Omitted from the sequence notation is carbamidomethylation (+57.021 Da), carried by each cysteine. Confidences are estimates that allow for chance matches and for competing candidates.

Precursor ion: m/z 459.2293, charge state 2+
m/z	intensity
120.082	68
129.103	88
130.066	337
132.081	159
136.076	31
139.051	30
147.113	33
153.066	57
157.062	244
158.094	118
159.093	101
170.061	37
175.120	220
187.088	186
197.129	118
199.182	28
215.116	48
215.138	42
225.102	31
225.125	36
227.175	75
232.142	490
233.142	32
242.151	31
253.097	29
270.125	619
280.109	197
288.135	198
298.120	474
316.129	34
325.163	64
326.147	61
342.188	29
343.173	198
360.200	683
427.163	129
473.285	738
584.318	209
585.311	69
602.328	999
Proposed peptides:
1) EWEIQGR, probability 99%
Mods: none
Monoisotopic mass: 916.4403 Da
Precursor error: +4.1 ppm
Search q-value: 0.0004
Measured neutral mass: 916.444 Da
Fragment assignments: 158.094 = y1-17, 159.093 = immonium W, 175.120 = y1, 215.116 = y2-17, 232.142 = y2, 242.151 = int(IQ), 288.135 = a2, 298.120 = b2-18, 316.129 = b2, 342.188 = y3-18, 343.173 = y3-17, 360.200 = y3, 427.163 = b3-18, 473.285 = y4, 584.318 = y5-18, 602.328 = y5

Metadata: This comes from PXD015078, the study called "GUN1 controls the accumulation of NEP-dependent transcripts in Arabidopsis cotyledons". The sample under study is from Arabidopsis thaliana. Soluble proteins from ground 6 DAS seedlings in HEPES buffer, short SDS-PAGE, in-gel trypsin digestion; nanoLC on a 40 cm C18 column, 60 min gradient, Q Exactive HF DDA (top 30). Conditions of this sample: strain: Col-0; genotype: wild type; material: seedlings (cotyledons); treatment: none (no lincomycin); time: 6 days after sowing; extract: soluble protein fraction. Digestion: trypsin.